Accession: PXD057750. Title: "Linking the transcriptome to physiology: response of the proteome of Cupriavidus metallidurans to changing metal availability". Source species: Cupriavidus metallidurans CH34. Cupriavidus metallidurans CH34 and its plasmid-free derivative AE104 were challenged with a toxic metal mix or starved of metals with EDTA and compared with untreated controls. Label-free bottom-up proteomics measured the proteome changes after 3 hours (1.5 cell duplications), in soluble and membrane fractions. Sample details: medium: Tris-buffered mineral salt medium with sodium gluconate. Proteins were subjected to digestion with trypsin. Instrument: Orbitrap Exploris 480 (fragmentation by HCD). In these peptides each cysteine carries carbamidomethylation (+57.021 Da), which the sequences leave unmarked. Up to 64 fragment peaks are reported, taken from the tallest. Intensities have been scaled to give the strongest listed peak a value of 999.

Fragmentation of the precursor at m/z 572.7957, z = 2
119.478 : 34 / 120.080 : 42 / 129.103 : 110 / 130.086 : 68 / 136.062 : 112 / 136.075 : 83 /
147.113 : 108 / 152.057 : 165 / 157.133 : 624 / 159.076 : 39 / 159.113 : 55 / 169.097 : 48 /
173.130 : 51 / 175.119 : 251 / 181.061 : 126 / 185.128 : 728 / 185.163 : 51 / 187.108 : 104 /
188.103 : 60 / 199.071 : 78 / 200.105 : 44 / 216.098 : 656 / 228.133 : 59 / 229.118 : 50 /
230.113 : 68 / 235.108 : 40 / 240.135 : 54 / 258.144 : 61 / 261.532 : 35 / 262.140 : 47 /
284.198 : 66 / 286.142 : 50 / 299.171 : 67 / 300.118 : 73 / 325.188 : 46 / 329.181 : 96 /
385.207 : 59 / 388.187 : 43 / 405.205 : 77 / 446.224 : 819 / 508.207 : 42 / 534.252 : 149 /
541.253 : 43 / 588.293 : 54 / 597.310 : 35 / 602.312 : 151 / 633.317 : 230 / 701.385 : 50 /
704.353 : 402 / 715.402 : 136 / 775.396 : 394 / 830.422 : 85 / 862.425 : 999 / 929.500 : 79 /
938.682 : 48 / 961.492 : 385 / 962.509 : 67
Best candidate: SQVDIGVPSDK [high]
Mods: none; Formula: C48H81N13O19; Mass error: -0.3 ppm; Backbone bonds with an ion: 7 of 10; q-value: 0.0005; From protein: Anti-sigma factor, negative regulator of sigma24 activity (rseB, Q1LKM6); Protein positions: 208-218; Taxon: Cupriavidus metallidurans; Neutral mass: 1143.577 Da; Cleavage: one end was not made by the enzyme; Order taken from the database: S1-Q2, G6-V7, P8-S9
Peaks accounted for:
147.113: y1
262.140: y2
446.224: y4
602.312: y6
715.402: y7
830.422: y8
929.500: y9
216.098: b2
129.103: y1-H2O
130.086: y1-NH3
199.071: b2-NH3
188.103: a2
286.142: internal DIG
300.118: internal PSD
385.207: internal VDIG